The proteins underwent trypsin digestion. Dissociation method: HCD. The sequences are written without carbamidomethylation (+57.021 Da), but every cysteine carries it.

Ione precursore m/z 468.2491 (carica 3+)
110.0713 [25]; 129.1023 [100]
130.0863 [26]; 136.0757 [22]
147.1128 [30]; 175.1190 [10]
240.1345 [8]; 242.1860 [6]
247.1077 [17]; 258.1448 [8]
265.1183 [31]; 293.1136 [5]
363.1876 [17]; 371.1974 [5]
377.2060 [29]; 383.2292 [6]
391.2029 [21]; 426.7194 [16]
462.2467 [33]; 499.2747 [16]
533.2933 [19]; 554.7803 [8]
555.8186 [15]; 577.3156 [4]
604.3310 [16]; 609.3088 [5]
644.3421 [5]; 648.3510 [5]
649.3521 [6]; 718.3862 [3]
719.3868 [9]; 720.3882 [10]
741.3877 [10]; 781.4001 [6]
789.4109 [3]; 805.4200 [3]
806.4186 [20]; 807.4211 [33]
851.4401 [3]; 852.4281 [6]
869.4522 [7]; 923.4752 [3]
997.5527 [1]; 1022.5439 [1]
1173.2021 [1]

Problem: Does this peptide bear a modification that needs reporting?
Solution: No, nothing to report.

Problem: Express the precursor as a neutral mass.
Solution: From (m/z − 1.00728) × 3 we get 1401.725 Da.

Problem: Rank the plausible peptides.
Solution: EYLKQHAAVSEK
Reliability: near certain

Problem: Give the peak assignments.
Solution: 129.1023 is y1-H2O; 265.1183 is a2; 147.1128 is y1; 130.0863 is y1-NH3; 110.0713 is immonium H; 136.0757 is immonium Y; 391.2029 is b6-H2O++; 533.2933 is y5; 363.1876 is y3; 499.2747 is y9++; 426.7194 is b7-H2O++; 604.3310 is y6; 555.8186 is y10++; 741.3877 is y7; 258.1448 is y2-H2O; 869.4522 is y8; 242.1860 is int(LK); 852.4281 is b7-H2O; 781.4001 is b6-H2O; 371.1974 is y7++; 293.1136 is b2; 644.3421 is b5-H2O; 851.4401 is y8-H2O; 923.4752 is b8-H2O; 1022.5439 is b9-H2O; 997.5527 is y9

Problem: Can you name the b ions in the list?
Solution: b2.